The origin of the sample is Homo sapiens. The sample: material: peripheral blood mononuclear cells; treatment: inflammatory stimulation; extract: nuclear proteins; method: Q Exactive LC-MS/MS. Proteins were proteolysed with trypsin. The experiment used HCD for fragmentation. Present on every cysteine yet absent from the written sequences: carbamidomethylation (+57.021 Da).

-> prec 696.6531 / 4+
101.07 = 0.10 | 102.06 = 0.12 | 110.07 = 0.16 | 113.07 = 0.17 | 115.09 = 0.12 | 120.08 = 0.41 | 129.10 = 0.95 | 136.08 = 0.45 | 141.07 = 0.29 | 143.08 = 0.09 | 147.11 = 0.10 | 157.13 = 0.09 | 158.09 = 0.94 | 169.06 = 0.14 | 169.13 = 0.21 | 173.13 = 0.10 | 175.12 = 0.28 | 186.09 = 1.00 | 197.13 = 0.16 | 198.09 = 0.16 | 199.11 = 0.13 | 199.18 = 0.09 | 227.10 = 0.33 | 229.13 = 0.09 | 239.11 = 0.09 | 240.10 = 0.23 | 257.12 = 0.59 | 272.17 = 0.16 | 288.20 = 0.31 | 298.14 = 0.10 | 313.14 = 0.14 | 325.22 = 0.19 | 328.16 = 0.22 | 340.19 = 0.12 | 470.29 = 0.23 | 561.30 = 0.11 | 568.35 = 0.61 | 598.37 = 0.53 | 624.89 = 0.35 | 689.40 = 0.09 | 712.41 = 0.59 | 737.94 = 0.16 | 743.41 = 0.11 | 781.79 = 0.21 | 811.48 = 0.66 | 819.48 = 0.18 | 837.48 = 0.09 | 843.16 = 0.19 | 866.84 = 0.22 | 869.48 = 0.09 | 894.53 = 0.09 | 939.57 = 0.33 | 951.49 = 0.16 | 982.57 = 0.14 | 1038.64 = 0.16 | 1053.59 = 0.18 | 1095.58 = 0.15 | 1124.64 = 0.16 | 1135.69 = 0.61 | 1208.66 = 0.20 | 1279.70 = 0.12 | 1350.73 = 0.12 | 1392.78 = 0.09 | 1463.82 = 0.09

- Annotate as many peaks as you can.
  Imm-Q (101.07); Imm-E (102.06); int. AA-CO (115.09); int. AA (143.08); a2 (158.09); b2-NH3 (169.06); int. PV-CO (169.13); y1 (175.12); b2 (186.09); int. PV (197.13); int. PT (199.11); int. PE (227.10); a3 (229.13); b3-H2O (239.11); b3-NH3 (240.10); b3 (257.12); y2 (272.17); int. EAP (298.14); int. PVK (325.22); b4 (328.16); int. PEL (340.19); y8^2+ (470.29); y10^2+ (568.35); y5 (598.37); y11^2+ (624.89); y6 (712.41); y13^2+ (737.94); y21^3+ (781.79); y7 (811.48); y22^3+ (819.48); y23^3+ (843.16); y24^3+ (866.84); y16^2+ (894.53); y8 (939.57); y9 (1038.64); y10 (1135.69)

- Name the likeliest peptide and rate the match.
  1) NAAALSQALRLEAPELPVKVNPTKPR - very strong

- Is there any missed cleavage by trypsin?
  The enzyme failed to cut after R10 and K19, giving a count of 2.

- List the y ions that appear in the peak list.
  y1, y2, y5, y6, y7, y8, y9, y10, y11, y13, y16, y21, y22, y23 and y24.

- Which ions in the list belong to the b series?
  b2, b3 and b4.